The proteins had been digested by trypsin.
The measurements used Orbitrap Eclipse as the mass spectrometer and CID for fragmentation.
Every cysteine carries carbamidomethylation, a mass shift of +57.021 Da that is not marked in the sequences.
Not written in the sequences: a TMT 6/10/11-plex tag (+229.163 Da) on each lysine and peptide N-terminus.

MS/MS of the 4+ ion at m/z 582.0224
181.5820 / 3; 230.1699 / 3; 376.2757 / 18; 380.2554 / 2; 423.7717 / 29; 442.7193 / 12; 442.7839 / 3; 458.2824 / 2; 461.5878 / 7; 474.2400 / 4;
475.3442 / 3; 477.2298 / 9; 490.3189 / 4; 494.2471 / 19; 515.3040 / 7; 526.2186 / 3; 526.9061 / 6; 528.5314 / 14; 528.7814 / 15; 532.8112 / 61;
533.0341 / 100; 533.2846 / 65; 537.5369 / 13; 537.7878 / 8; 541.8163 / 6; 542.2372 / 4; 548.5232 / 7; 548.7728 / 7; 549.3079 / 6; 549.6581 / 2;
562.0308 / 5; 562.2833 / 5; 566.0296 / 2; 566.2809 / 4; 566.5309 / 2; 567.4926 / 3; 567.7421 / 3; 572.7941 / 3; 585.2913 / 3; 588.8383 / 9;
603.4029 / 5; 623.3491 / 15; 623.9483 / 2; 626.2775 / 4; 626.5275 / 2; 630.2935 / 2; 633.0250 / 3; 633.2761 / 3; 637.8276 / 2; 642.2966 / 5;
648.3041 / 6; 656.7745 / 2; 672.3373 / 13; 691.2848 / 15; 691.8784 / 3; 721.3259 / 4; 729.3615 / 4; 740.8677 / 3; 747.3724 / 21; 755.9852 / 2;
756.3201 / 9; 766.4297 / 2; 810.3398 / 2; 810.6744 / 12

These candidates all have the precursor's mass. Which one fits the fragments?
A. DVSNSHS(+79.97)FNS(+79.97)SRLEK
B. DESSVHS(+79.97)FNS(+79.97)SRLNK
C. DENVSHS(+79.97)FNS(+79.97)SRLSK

B, i.e. DESSVHS(+79.97)FNS(+79.97)SRLNK. b and y ion matches: 1 for A, 14 for B and 2 for C.

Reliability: 0.90
Runners-up: DESSVHS(+79.97)FNSS(+79.97)RLNK (prob. 0.05)
Identified fragments (first sequence): 376.28 -> y1; 490.32 -> y2; 603.40 -> y3; 380.26 -> y4 2+; 423.77 -> y5 2+; 637.83 -> y8 2+; 721.33 -> y9 2+; 526.91 -> y10 3+; 474.24 -> b2; 648.30 -> b4; 747.37 -> b5; 442.72 -> b6 2+; 526.22 -> b7 2+; 656.77 -> b9 2+; 458.28 -> y6-H3PO4 2+; 515.30 -> y7-H3PO4 2+; 588.84 -> y8-H3PO4 2+; 672.34 -> y9-H3PO4 2+; 740.87 -> y10-H3PO4 2+; 630.29 -> b4-H2O; 729.36 -> b5-H2O; 477.23 -> b7-H3PO4 2+; 691.28 -> b10-H3PO4 2+; 230.17 -> tag ion